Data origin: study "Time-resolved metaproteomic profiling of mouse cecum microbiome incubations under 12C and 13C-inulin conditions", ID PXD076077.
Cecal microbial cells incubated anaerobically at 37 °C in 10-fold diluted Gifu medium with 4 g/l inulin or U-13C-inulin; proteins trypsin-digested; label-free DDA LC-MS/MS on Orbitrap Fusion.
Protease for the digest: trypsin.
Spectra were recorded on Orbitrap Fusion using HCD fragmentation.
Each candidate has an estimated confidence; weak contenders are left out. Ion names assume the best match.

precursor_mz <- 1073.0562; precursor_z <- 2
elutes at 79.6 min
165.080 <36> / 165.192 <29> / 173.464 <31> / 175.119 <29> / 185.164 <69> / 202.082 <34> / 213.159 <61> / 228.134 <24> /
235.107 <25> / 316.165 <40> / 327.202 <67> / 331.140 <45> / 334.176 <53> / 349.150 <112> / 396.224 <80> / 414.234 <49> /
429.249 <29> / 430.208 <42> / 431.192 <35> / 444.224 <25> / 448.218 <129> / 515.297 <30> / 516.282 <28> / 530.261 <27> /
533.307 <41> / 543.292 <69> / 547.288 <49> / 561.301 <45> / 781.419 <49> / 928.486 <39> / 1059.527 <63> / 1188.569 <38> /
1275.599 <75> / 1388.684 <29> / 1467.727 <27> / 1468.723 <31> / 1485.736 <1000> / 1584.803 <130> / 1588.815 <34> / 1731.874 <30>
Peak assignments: 175.119 = y1 +R; 781.419 = y7; 928.486 = y8 +F; 1059.527 = y9 +M; 530.261 = y9(2+); 1188.569 = y10 +E; 1275.599 = y11 +S; 1388.684 = y12 +L; 1485.736 = y13 +P; 1731.874 = y15 +FV; 213.159 = b2 +VI; 327.202 = b3 +N; 414.234 = b4 +S; 561.301 = b5 +F; 1467.727 = y13-18; 1468.723 = y13-17; 396.224 = b4-18; 543.292 = b5-18; 185.164 = a2; 533.307 = a5; 202.082 = internal NS; 228.134 = internal IN; 235.107 = internal SF; 316.165 = internal SFV-18; 331.140 = internal NSF-18; 334.176 = internal SFV; 349.150 = internal NSF; 448.218 = internal NSFV
Potential peptides:
* VINSFVPLSEMFGYATTLR (99%)
Error: +0.1 ppm
Bonds covered: 12 of 18
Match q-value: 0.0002
Order taken from the database: V1-I2, G13-L18